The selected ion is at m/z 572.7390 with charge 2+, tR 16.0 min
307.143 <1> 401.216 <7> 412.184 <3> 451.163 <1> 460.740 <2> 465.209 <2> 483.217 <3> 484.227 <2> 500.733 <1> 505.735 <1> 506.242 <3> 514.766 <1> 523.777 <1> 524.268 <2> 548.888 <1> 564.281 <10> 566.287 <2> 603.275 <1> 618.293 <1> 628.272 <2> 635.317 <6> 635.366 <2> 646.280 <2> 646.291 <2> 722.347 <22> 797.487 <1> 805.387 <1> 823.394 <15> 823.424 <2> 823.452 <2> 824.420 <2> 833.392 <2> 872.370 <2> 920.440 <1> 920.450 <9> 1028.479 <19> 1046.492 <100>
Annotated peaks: 401.22 = y3; 564.28 = y4; 635.32 = y5; 722.35 = y6; 823.39 = y7; 920.45 = y8; 618.29 = y5-NH3; 805.39 = y7-H2O; 412.18 = b5-H3PO4; 483.22 = b6-H3PO4; 646.28 = b7-H3PO4
Peptide matches:
- GS(+79.97)PTSAYPER (99%)
Modifications: phosphorylation on S2
Protein's organism: Homo sapiens

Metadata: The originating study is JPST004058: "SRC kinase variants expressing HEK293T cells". Source species: Homo sapiens. Recorded for this sample: strain: HEK293T; material: cell lysate; extract: TiO2 phosphopeptide enrichment. Digested with trypsin.